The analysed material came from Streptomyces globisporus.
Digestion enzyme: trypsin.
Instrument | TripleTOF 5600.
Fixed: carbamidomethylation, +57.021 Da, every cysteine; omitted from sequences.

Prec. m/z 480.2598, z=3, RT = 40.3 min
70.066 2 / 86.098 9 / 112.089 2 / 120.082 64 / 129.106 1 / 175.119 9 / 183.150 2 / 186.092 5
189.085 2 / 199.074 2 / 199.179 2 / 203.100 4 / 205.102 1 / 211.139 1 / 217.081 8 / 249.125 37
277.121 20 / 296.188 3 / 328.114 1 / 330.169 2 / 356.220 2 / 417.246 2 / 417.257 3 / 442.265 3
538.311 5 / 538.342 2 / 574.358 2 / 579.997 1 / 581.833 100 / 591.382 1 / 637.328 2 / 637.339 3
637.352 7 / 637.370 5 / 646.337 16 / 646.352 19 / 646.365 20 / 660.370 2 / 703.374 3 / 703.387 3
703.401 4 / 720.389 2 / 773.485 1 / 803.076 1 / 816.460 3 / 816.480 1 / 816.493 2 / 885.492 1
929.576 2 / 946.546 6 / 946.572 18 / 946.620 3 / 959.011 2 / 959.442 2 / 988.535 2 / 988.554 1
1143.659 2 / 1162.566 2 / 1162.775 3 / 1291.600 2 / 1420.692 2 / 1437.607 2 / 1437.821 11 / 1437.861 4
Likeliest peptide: FESELLEFLRR (0.99)
Formula: C66H103N17O19 | Precursor mass error: -2.8 ppm | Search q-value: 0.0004 | Protein: ATP synthase subunit alpha (atpA, A0ABN8UT89) | Organism: Streptomyces globisporus
Labelled peaks:
mz,ion
86.10,imm L/I
120.08,imm F
175.12,y1
189.09,int(ES-CO)
217.08,int(ES)
249.13,a2
277.12,b2
296.19,y4++
330.17,int(SEL)
356.22,int(ELL)
417.26,y6++
538.31,y8++
581.83,y9++
591.38,y4
637.35,y10-H2O++
646.35,y10++
703.39,y5-NH3
816.48,y6-NH3
946.57,y7